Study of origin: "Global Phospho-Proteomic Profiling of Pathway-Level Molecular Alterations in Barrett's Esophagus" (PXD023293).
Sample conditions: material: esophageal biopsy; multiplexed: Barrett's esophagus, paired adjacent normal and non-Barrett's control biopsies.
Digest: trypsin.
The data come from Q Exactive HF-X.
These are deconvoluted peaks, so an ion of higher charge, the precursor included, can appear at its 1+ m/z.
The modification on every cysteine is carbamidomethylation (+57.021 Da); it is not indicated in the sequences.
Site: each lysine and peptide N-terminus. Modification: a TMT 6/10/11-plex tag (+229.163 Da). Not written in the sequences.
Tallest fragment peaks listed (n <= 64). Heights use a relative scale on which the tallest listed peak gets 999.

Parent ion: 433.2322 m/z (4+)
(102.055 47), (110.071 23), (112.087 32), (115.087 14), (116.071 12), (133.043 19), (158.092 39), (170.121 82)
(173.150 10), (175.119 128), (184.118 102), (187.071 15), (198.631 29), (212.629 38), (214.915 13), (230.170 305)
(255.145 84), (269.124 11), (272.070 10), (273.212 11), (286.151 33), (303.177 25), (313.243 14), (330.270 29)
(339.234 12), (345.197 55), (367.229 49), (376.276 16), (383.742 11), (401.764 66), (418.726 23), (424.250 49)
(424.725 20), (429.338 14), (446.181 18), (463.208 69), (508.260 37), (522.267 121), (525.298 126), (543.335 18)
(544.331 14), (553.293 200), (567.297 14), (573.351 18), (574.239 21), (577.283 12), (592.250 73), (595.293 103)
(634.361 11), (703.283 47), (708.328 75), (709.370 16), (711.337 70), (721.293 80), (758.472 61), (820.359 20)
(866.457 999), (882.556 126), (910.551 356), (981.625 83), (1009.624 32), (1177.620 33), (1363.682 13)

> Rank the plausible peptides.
{"HGEKVEECQR": 0.99}

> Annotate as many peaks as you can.
imm. E at 102.055 | imm. H at 110.071 | imm. R-NH3 at 112.087 | imm. C(cam) at 133.043 | y1-NH3 at 158.092 | y1 at 175.119 | b1^2+ at 184.118 | b2^2+ at 212.629 | whole tag at 230.170 | y2-NH3 at 286.151 | y2 at 303.177 | a1 at 339.234 | b1 at 367.229 | b2 at 424.250 | y3-NH3 at 446.181 | y3 at 463.208 | a3 at 525.298 | int GEK at 544.331 | b3 at 553.293 | y4-H2O at 574.239 | y4 at 592.250 | b7^2+ at 634.361 | y5-H2O at 703.283 | y5 at 721.293 | y6 at 820.359 | a4 at 882.556 | b4 at 910.551 | a5 at 981.625 | b5 at 1009.624 | y7 at 1177.620 | y9 at 1363.682